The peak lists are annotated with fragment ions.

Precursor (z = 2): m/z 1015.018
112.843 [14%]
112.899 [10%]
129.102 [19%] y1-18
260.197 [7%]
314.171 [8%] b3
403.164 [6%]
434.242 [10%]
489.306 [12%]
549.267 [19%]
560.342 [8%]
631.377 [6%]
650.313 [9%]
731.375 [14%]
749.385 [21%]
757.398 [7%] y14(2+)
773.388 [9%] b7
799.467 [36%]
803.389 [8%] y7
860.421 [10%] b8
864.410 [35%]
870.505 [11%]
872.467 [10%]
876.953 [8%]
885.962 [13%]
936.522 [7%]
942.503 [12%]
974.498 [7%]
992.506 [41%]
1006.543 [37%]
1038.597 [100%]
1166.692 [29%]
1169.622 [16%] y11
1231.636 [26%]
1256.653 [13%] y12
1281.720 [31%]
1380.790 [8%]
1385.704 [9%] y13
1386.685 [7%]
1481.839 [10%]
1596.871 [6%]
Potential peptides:
1) IAEMAKESPVAVDTH(ox)STVK (confidence 35%)
2) anything else (confidence 65%)

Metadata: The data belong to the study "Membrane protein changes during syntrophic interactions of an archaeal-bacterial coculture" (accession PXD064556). Species in the dataset: Nitratidesulfovibrio vulgaris str. Hildenborough and Methanococcus maripaludis S2. Sample details: treatment: monoculture; material: whole cells; medium: CCMA medium, anaerobic, 37 °C; time: stationary phase. The peptides come from proteins digested with trypsin. Note that the data were acquired on Orbitrap Exploris 480 with HCD fragmentation.